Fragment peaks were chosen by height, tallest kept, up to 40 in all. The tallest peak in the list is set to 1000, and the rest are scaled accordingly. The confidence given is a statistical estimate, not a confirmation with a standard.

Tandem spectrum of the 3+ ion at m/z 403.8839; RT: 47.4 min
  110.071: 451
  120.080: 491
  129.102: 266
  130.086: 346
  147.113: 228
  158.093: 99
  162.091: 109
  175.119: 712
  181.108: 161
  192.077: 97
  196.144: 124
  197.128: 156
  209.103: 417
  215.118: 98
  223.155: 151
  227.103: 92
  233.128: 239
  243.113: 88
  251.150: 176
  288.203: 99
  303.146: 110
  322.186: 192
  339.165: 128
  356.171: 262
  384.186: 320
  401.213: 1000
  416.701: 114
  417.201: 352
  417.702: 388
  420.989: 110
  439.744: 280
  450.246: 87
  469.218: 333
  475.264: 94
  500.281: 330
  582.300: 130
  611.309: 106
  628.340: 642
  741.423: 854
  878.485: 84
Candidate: (+42.01)-AFAHLQVPER
ID confidence: 99%
Lower-ranked matches: -
PTMs: acetylation on the N-terminus
Molecular formula: C55H84N16O15
Theoretical neutral mass: 1208.6302 Da
Precursor error: -0.3 ppm
Matched intensity: 76%
Bonds covered: 7 of 9
Protein: Basement membrane-specific heparan sulfate proteoglycan core protein (HSPG2, P98160)
Protein's organism: Homo sapiens
Neutral mass: 1208.630 Da
Order taken from the database: A1-F2, P8-E9
Matched peaks: 110.071 Imm-H; 120.080 Imm-F; 158.093 y1-NH3; 175.119 y1; 181.108 int. AH-CO; 197.128 int. VP; 209.103 int. AH; 223.155 int. HL-CO; 227.103 int. PE; 233.128 a2; 243.113 b2-H2O; 251.150 int. HL; 322.186 int. AHL; 356.171 int. FAH; 384.186 y3-NH3; 401.213 y3; 439.744 y7²⁺; 450.246 int. AHLQ; 469.218 b4; 475.264 y8²⁺; 500.281 y4; 582.300 b5; 611.309 y5-NH3; 628.340 y5; 741.423 y6; 878.485 y7

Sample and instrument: Sampled organism(s): Homo sapiens. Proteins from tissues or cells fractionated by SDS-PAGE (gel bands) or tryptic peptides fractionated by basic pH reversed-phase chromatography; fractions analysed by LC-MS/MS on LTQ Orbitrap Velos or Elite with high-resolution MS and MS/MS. Recorded for this sample: clinical group: histologically normal; time: adult; material: urinary bladder; extract: SDS-PAGE gel protein fractionation; method: gel fractionation, LTQ Orbitrap Elite; fraction: 05. The protease used was trypsin. Tandem mass spectra were obtained by HCD.